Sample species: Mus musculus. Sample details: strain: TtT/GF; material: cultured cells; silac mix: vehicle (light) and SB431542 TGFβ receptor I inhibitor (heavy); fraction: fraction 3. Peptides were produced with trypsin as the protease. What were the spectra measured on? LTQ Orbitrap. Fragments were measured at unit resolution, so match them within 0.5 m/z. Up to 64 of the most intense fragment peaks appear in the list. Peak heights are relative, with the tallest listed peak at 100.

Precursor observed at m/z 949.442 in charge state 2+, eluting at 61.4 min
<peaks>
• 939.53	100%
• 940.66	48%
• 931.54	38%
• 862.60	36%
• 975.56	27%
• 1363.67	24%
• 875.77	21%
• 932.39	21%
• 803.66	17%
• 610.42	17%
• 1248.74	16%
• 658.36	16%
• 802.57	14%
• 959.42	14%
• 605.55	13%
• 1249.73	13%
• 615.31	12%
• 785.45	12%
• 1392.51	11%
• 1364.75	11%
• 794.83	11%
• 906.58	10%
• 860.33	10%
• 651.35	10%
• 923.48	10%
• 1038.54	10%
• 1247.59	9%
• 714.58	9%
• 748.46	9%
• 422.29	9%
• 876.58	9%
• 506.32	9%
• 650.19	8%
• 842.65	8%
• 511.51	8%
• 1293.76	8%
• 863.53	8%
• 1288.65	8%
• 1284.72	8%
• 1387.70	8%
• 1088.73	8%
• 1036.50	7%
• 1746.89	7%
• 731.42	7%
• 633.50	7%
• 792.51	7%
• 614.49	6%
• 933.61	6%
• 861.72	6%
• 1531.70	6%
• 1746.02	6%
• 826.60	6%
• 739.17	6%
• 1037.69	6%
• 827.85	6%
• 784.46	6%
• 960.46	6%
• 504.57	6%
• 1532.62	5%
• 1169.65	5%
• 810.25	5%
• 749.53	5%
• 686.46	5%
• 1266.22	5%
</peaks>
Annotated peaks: {"504.57": "y4", "633.50": "y5", "748.46": "y6", "862.60": "y7", "975.56": "y8", "1088.73": "y9", "1248.74": "y10", "1363.67": "y11", "739.17": "y12²⁺", "803.66": "y13²⁺", "422.29": "b3", "810.25": "b6", "923.48": "b7", "1036.50": "b8", "1531.70": "b12", "1746.02": "b14", "731.42": "y6-NH3", "792.51": "b6-H2O", "1247.59": "b10-H2O", "749.53": "y6+i", "863.53": "y7+i", "1037.69": "b8+i", "1249.73": "y10+i", "1364.75": "y11+i", "1532.62": "b12+i", "1746.89": "b14+i"}
Call: YEEIDC[Carbamidomethyl]LINDEHTIK[Label:13C(6)]
Confidence: very likely, 90%
Modified residues: carbamidomethylation on C6 and a heavy SILAC label on K15; Theoretical neutral mass: 1896.8871 Da; Bond coverage: 12 of 14; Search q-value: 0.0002; Species: Mus musculus; Order not fixed by the main ion series: Y1-E2, T13-I14